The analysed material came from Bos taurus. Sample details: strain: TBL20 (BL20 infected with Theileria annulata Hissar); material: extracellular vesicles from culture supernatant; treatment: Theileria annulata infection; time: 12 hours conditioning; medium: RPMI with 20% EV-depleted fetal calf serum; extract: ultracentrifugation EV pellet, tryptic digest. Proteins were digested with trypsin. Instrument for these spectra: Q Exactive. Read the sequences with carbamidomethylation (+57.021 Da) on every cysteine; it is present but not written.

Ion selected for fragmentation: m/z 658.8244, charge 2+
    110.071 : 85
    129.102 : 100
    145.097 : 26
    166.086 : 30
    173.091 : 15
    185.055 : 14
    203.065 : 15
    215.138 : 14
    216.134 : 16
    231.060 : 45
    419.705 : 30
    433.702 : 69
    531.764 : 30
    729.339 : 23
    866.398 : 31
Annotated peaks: immonium H at 110.07, b8(2+) at 433.70, b2 at 231.06, b8 at 866.40, y1 at 166.09, b10-H2O(2+) at 531.76, TA-CO internal at 145.10, b7 at 729.34, SK internal at 216.13, TA internal at 173.09, a2 at 203.07, LT internal at 215.14
Interpretation: DDSSKPVHLTAF
Confidence: likely, 80%
Observed mass: 1315.634 Da